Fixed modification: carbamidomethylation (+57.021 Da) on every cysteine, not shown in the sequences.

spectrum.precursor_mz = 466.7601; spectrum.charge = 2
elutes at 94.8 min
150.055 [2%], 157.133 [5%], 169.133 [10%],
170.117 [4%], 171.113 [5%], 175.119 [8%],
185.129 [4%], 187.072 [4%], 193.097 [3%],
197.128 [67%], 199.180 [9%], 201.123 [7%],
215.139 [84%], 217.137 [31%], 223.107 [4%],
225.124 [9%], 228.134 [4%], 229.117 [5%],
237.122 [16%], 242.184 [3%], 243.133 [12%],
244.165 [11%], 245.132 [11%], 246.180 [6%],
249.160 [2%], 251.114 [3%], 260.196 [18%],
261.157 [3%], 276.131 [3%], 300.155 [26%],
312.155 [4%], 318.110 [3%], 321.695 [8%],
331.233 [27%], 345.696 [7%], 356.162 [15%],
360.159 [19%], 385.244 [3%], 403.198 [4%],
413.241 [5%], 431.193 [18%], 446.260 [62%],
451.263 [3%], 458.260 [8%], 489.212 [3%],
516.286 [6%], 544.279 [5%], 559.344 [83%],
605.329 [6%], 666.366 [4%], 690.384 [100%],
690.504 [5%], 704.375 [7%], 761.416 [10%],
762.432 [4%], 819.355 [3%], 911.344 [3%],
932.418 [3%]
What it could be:
1) EIMLDALK, 0.99
Mods: none; Formula: C41H73N9O13S; Calculated mass: 931.5049 Da; Explained intensity: 69%; Measured neutral mass: 931.506 Da; Order not fixed by the main ion series: E1-I2, L7-K8
Ions assigned: y6 = 690.384; a2 = 215.139; y5 = 559.344; y4 = 446.260; int(IM-CO) = 217.137; y3 = 331.233; int(LDA) = 300.155; int(MLD) = 360.159; int(MLDA) = 431.193; y2 = 260.196; b3-H2O = 356.162; b2 = 243.133; int(IM) = 245.132; b2-H2O = 225.124; y6++ = 345.696; int(LD-CO) = 201.123; int(AL-CO) = 157.133; int(LD) = 229.117; int(LDAL) = 413.241; int(DA) = 187.072; int(AL) = 185.129; y2-H2O = 242.184

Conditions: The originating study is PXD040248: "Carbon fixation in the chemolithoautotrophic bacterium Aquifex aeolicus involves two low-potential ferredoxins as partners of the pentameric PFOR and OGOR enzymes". The sample derives from Aquifex aeolicus. The digesting enzyme was trypsin. Precursors were fragmented using HCD; instrument: Q Exactive.